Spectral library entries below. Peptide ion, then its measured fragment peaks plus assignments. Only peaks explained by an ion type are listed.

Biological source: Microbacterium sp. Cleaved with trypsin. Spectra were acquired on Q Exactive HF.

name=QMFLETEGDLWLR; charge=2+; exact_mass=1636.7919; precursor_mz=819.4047
No.	m/z	相対強度	帰属
1	120.08	100	F immonium
2	175.12	39	y1
3	232.11	14	a2
4	260.11	17	b2
5	390.15	15	b3-NH3
6	407.17	15	b3
7	587.37	15	y4
8	759.41	12	y6
9	989.51	40	y8
10	1118.55	52	y9
11	1231.63	39	y10
12	1378.70	43	y11
Chance of being right: 0.99

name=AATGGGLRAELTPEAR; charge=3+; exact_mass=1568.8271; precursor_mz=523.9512
No.	m/z	相対強度	帰属
1	112.09	5	R-NH3 immonium
2	115.09	91	a2
3	143.08	70	b2
4	157.11	4	y1-H2O
5	158.09	6	y1-NH3
6	175.12	45	y1
7	229.13	6	y2-NH3
8	244.13	8	b3
9	246.16	100	y2
10	455.22	8	y4-NH3
11	472.25	58	y4
12	573.30	5	y5
13	663.86	6	y13++
14	664.36	8	y13++ 13C
15	686.38	7	y6
16	886.46	6	y8
17	1081.56	7	b12-NH3
Chance of being right: 0.99

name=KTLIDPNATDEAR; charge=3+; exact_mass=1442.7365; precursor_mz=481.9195
No.	m/z	相対強度	帰属
1	101.11	5	a1
2	112.09	4	R-NH3 immonium
3	158.09	12	y1-NH3
4	173.09	5	int(AT)
5	175.12	37	y1
6	185.09	14	int(DP-CO)
7	187.14	26	int(TL-CO)
8	212.10	39	int(PN)
9	212.14	4	b2-H2O
10	213.09	5	int(DP)
11	215.14	18	int(TL)
12	217.08	6	int(TD)
13	229.13	4	y2-NH3
14	230.15	13	b2
15	245.08	4	int(DE)
16	246.16	73	y2
17	283.14	4	int(PNA)
18	327.13	4	int(DPN)
19	343.23	5	b3
20	357.19	5	y3-H2O
21	375.20	51	y3
22	428.32	5	a4
23	438.31	4	b4-H2O
24	456.32	18	b4
25	490.23	100	y4
26	543.35	4	a5
27	553.34	14	b5-H2O
28	571.34	55	b5
29	591.27	82	y5
30	644.30	7	y6-H2O
31	662.31	41	y6
32	668.40	6	b6
33	776.35	13	y7
34	782.44	19	b7
35	853.49	5	b8
36	855.39	4	y8-H2O
Chance of being right: 0.99

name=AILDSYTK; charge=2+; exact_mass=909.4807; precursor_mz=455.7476
No.	m/z	相対強度	帰属
1	74.06	4	T immonium
2	84.08	10	K-NH3 immonium
3	86.10	92	L/I immonium
4	129.10	9	y1-H2O
5	130.09	4	y1-NH3
6	136.08	16	Y immonium
7	147.11	7	y1
8	157.13	100	a2
9	185.13	23	b2
10	201.12	4	int(LD-CO)
11	223.11	1	int(SY-CO)
12	229.12	5	int(LD)
13	230.15	4	y2-H2O
14	233.09	2	int(SY-H2O)
15	248.16	14	y2
16	251.10	1	int(SY)
17	316.15	4	int(LDS)
18	411.22	4	y3
19	498.26	14	y4
20	613.29	11	y5
21	708.36	2	y6-H2O
22	726.37	29	y6
Chance of being right: 0.99